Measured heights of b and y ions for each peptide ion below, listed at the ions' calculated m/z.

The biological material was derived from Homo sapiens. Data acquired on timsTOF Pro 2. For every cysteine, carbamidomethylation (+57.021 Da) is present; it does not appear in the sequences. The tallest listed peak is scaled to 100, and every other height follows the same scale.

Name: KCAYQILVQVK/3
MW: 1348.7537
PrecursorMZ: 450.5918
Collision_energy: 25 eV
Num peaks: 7
473.308 100 y4+
523.233 90 b4+
586.392 62 y5+
651.292 82 b5+
699.476 43 y6+
764.376 58 b6+
877.460 42 b7+

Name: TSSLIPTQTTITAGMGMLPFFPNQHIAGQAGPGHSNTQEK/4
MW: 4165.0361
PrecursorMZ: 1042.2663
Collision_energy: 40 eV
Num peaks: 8
276.155 61 y2+
389.203 100 b4+
502.287 71 b5+
985.975 63 y19++
1059.509 59 y20++
1181.570 68 y22++
1303.632 34 y24++
1426.174 77 y27++

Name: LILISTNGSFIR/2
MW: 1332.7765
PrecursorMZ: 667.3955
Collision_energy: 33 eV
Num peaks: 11
227.175 87 b2+
340.259 100 b3+
435.271 90 y3+
453.344 84 b4+
522.303 52 y4+
579.325 74 y5+
693.368 46 y6+
794.416 41 y7+
881.448 75 y8+
994.532 58 y9+
1107.616 51 y10+

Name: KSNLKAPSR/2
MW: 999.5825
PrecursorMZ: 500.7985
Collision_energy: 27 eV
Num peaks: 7
330.177 65 b3+
430.241 64 y4+
443.261 52 b4+
558.336 50 y5+
571.356 100 b5+
642.393 49 b6+
671.420 63 y6+

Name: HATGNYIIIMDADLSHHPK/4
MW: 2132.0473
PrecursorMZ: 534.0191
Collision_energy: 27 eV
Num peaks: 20
244.166 32 y2+
367.172 55 b4+
381.224 58 y3+
481.215 66 b5+
510.249 39 y9++
518.283 23 y4+
575.769 74 y10++
605.315 54 y5+
632.311 77 y11++
644.279 100 b6+
688.853 67 y12++
718.399 34 y6+
745.395 44 y13++
757.363 37 b7+
833.426 21 y7+
870.447 27 b8+
904.464 40 y8+
1019.490 38 y9+
1150.531 49 y10+
1263.615 17 y11+

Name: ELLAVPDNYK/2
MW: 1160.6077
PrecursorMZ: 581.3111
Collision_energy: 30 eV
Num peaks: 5
243.134 90 b2+
636.299 100 y5+
735.367 33 y6+
806.404 73 y7+
919.488 34 y8+

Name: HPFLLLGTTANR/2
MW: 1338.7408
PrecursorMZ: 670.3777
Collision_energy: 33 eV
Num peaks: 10
235.119 26 b2+
562.294 46 y5+
608.355 55 b5+
619.316 100 y6+
721.440 50 b6+
732.400 21 y7+
845.484 46 y8+
958.568 39 y9+
1105.636 48 y10+
1202.689 31 y11+

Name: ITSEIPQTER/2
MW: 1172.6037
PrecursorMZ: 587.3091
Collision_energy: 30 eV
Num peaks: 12
215.139 33 b2+
302.171 56 b3+
304.162 48 y2+
405.209 26 y3+
431.214 74 b4+
533.268 51 y4+
544.298 68 b5+
630.321 100 y5+
743.405 11 y6+
872.447 41 y7+
959.479 52 y8+
1060.527 30 y9+

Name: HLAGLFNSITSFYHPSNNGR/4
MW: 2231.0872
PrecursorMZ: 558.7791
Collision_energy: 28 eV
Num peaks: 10
391.189 100 y7++
492.293 77 b5+
589.771 99 y10++
639.361 34 b6+
640.294 67 y11++
644.311 72 y6+
726.370 94 b13++
753.404 20 b7+
781.370 51 y7+
840.436 71 b8+

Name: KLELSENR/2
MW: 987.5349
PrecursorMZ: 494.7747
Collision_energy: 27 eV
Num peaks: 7
289.162 29 y2+
371.229 42 b3+
484.313 46 b4+
505.237 16 y4+
618.321 54 y5+
747.363 100 y6+
860.447 32 y7+

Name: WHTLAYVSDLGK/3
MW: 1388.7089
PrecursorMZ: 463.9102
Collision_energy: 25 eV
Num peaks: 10
317.218 29 y3+
324.146 68 b2+
425.193 49 b3+
432.245 32 y4+
519.277 62 y5+
609.314 44 b5+
618.346 100 y6+
772.378 58 b6+
781.409 15 y7+
871.446 32 b7+

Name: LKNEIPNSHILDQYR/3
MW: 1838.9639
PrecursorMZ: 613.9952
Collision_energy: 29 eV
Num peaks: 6
466.241 73 y3+
598.356 67 b5+
621.815 100 y10++
694.352 54 y5+
807.436 9 y6+
1242.623 55 y10+

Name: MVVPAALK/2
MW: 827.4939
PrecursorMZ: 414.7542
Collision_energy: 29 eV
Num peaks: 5
331.234 40 y3+
402.271 49 y4+
499.324 100 y5+
598.392 54 y6+
697.461 22 y7+